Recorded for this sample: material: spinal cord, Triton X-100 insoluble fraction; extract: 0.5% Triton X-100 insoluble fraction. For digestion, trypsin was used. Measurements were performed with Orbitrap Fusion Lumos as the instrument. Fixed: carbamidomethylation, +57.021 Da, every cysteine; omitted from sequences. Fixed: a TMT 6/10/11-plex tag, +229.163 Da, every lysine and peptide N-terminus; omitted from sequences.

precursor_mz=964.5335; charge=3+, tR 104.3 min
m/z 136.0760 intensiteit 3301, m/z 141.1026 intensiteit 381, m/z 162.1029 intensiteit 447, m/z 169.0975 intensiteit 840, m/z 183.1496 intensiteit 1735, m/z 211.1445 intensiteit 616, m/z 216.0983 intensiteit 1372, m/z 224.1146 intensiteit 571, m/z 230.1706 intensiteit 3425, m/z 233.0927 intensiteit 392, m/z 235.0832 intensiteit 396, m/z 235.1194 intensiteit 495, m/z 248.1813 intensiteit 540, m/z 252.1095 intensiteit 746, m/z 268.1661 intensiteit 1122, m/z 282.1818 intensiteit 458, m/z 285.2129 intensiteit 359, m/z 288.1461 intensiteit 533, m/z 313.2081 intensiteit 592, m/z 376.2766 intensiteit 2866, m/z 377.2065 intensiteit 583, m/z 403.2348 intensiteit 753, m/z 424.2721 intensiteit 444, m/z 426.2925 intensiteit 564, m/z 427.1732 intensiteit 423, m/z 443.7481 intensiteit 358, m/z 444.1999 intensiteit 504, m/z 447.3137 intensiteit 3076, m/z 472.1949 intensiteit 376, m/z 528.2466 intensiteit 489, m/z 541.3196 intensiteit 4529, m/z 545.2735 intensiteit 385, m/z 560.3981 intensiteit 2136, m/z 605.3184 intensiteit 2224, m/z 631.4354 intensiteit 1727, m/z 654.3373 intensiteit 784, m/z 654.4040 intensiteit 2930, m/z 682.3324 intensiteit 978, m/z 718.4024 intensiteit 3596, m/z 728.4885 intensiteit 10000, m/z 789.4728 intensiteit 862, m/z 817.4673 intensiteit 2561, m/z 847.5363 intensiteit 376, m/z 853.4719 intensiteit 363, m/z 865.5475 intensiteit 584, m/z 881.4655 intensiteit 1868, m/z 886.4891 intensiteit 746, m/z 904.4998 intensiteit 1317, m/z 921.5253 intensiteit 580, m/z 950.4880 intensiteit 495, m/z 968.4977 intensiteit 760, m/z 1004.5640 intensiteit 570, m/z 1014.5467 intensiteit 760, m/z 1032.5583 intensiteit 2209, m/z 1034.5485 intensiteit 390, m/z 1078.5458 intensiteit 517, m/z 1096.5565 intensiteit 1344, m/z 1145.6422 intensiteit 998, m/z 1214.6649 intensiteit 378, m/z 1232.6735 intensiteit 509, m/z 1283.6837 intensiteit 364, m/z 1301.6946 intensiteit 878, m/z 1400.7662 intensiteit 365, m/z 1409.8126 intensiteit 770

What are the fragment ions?
* 376.2766 = y1 +K
* 447.3137 = y2 +A
* 560.3981 = y3 +L
* 631.4354 = y4 +A
* 728.4885 = y5 +P
* 865.5475 = y6 +H
* 1409.8126 = y11
* 377.2065 = b1 +M[+15.9949]
* 605.3184 = b3 +LD
* 718.4024 = b4 +L
* 881.4655 = b5 +Y
* 968.4977 = b6 +S
* 1096.5565 = b7 +Q
* 426.2925 = b2-CH4SO
* 541.3196 = b3-CH4SO
* 654.4040 = b4-CH4SO
* 817.4673 = b5-CH4SO
* 904.4998 = b6-CH4SO
* 950.4880 = b6-H2O
* 1032.5583 = b7-CH4SO
* 1078.5458 = b7-H2O
* 1145.6422 = b8-CH4SO
* 1232.6735 = b9-CH4SO
* 853.4719 = a5
* 141.1026 = PA-CO internal
* 169.0975 = PA internal
* 183.1496 = PI-CO internal
* 211.1445 = PI internal
* 216.0983 = SQ internal
* 224.1146 = NH-CO internal
* 235.1194 = HP internal
* 252.1095 = NH internal
* 268.1661 = PIG internal
* 282.1818 = PAL internal
* 472.1949 = GYNH internal
* 545.2735 = PIGYN internal
* 682.3324 = PIGYNH internal
* 136.0760 = imm(Y)
* 230.1706 = cleaved tag

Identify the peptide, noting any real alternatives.
M[+15.9949]LDLYSQISSVPIGYNHPALAK 0.99

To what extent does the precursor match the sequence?
We calculate m/z 964.5296, so the error is +4.1 ppm.

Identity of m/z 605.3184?
m/z 605.3184 corresponds to b3, i.e. the first 3 residues (MLD), charge 1+.

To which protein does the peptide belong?
4-aminobutyrate aminotransferase, mitochondrial (Abat, P61922), residues 93 to 114.